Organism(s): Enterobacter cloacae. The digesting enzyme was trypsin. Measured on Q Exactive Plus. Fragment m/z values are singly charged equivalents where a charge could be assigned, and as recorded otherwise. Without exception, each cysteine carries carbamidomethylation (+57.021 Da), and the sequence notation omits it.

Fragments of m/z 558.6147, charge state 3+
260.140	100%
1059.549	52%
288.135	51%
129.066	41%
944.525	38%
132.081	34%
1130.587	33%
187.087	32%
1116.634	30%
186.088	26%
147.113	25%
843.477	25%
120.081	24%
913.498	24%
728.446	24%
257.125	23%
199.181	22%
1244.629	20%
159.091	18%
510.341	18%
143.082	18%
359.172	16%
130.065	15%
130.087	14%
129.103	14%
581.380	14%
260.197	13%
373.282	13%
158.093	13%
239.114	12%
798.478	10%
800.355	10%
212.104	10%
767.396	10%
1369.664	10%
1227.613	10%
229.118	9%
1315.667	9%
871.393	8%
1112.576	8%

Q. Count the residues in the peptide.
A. 15 residues long.

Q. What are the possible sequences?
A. TWAANADTDFAHLIK (prob. 99%)

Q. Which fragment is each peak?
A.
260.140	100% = a2
1059.549	52% = y9
288.135	51% = b2
129.066	41% = n/a
944.525	38% = y8
132.081	34% = n/a
1130.587	33% = y10
187.087	32% = n/a
1116.634	30% = n/a
186.088	26% = int AN
147.113	25% = y1
843.477	25% = y7
120.081	24% = imm. F
913.498	24% = n/a
728.446	24% = y6
257.125	23% = int AAN
199.181	22% = n/a
1244.629	20% = y11
159.091	18% = imm. W
510.341	18% = y4
143.082	18% = int AA
359.172	16% = b3
130.065	15% = n/a
130.087	14% = y1-NH3
129.103	14% = y1-H2O
581.380	14% = y5
260.197	13% = y2
373.282	13% = y3
158.093	13% = int AN-CO
239.114	12% = n/a
798.478	10% = n/a
800.355	10% = n/a
212.104	10% = n/a
767.396	10% = n/a
1369.664	10% = n/a
1227.613	10% = y11-NH3
229.118	9% = n/a
1315.667	9% = y12
871.393	8% = n/a
1112.576	8% = y10-H2O

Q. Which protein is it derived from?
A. Xaa-Pro dipeptidase (pepQ, A0AAW6NPZ9), residues 261 to 275.

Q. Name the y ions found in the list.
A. y1, y2, y3, y4, y5, y6, y7, y8, y9, y10, y11 and y12.

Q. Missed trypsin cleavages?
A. Zero missed sites.

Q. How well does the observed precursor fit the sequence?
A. Calculated m/z: 558.6142; error: +0.8 ppm.